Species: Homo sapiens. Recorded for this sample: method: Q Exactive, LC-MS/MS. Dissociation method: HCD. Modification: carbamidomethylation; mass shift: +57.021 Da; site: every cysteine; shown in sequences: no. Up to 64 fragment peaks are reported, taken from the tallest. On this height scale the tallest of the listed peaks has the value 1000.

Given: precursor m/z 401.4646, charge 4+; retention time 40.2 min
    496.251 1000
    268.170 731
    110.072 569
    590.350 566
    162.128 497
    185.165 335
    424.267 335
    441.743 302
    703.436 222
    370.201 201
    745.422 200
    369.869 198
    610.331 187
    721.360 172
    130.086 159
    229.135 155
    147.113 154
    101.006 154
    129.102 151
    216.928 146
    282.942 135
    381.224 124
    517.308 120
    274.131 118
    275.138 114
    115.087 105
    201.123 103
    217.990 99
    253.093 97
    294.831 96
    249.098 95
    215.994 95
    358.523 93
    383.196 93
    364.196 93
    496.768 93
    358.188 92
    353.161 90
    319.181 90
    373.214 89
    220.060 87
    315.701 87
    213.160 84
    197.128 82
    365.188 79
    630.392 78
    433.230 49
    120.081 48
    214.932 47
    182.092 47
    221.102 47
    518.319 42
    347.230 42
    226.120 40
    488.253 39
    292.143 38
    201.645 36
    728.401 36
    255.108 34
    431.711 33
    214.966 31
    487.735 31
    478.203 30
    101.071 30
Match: (-17.03)-QLRDPQHDLDRVK
Assignment confidence: 99%
Modifications: cyclisation to pyroglutamate on the N-terminus
Formula: C68H111N23O22
Monoisotopic mass: 1601.8274 Da
Matched intensity: 43%
Bonds covered: 8 of 12
Observed mass: 1601.829 Da
Stretches of unproven order: Q1-R3, P5-Q6, R11-V12
Annotation:
    496.251 1000 <b4>
    268.170 731 <?>
    110.072 569 <imm. H>
    590.350 566 <?>
    162.128 497 <?>
    185.165 335 <?>
    424.267 335 <?>
    441.743 302 <y7(2+)>
    703.436 222 <?>
    370.201 201 <y9(3+) 13C>
    745.422 200 <y6>
    369.869 198 <y9(3+)>
    610.331 187 <?>
    721.360 172 <b6>
    130.086 159 <y1-NH3>
    229.135 155 <?>
    147.113 154 <y1>
    101.006 154 <?>
    129.102 151 <y1-H2O>
    216.928 146 <?>
    282.942 135 <?>
    381.224 124 <b3>
    517.308 120 <y4>
    274.131 118 <?>
    275.138 114 <?>
    115.087 105 <?>
    201.123 103 <?>
    217.990 99 <?>
    253.093 97 <?>
    294.831 96 <y7(3+)>
    249.098 95 <?>
    215.994 95 <?>
    358.523 93 <?>
    383.196 93 <?>
    364.196 93 <b3-NH3>
    496.768 93 <y8-H2O(2+)>
    358.188 92 <?>
    353.161 90 <?>
    319.181 90 <?>
    373.214 89 <y6(2+)>
    220.060 87 <?>
    315.701 87 <y5(2+)>
    213.160 84 <?>
    197.128 82 <a2>
    365.188 79 <?>
    630.392 78 <y5>
    433.230 49 <y7-NH3(2+)>
    120.081 48 <?>
    214.932 47 <?>
    182.092 47 <?>
    221.102 47 <?>
    518.319 42 <?>
    347.230 42 <?>
    226.120 40 <?>
    488.253 39 <?>
    292.143 38 <?>
    201.645 36 <y3(2+)>
    728.401 36 <y6-NH3>
    255.108 34 <?>
    431.711 33 <?>
    214.966 31 <?>
    487.735 31 <?>
    478.203 30 <int DPQH>
    101.071 30 <imm. Q>